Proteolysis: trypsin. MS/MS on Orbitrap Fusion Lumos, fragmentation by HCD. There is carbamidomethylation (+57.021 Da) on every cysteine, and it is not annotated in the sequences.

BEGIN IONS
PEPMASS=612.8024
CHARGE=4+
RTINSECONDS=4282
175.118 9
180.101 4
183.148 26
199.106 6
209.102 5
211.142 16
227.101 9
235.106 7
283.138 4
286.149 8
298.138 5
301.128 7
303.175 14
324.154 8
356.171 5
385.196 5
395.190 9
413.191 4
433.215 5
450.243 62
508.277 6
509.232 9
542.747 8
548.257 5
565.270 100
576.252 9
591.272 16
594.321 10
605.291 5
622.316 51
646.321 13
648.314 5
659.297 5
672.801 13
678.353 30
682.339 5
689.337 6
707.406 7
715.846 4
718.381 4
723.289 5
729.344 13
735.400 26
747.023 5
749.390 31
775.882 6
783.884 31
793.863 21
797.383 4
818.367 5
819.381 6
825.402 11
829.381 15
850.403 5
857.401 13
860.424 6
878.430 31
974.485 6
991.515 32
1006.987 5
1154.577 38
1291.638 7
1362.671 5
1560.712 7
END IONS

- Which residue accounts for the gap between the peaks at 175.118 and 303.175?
  The distance between the peaks is 128.057, which fits the residue mass of glutamine (Q), 128.059.

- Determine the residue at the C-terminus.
  That is arginine (R).

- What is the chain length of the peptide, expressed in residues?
  A total of 21 residues.

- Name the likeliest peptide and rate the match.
  1. LPPEANLM[+15.9949]GFAHYLEALDFQR: 0.99

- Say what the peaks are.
  y1 175.118, y2 303.175, y3 450.243, y4 565.270, y4++ 283.138, y5 678.353, y6 749.390, y7 878.430, y8 991.515, y9 1154.577, y10 1291.638, y10++ 646.321, y11 1362.671, y13++ 783.884, y14++ 857.401, b2 211.142, b5 508.277, b6 622.316, b7 735.400, b13++ 729.344, b15++ 850.403, y2-NH3 286.149, y3-NH3 433.215, y7-H2O 860.424, y8-NH3 974.485, y14-CH4SO++ 825.402, b6-NH3 605.291, a2 183.148, a6 594.321, a7 707.406, int(PE-CO) 199.106, int(AH) 209.102, int(PE) 227.101, int(PEA) 298.138, int(HY) 301.128, int(PPE) 324.154, int(FAH) 356.171, int(PPEA) 395.190, int(GFAH) 413.191, int(PPEAN) 509.232

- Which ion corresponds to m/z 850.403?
  The m/z 850.403 peak is b15++, meaning the first 15 residues (LPPEANLMGFAHYLE), charge 2+.

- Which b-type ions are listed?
  b2, b5, b6, b7, b13 and b15.

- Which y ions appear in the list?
  y1, y2, y3, y4, y5, y6, y7, y8, y9, y10, y11, y13 and y14.

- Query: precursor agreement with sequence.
  The theoretical m/z is 612.8059, which gives an error of -5.7 ppm.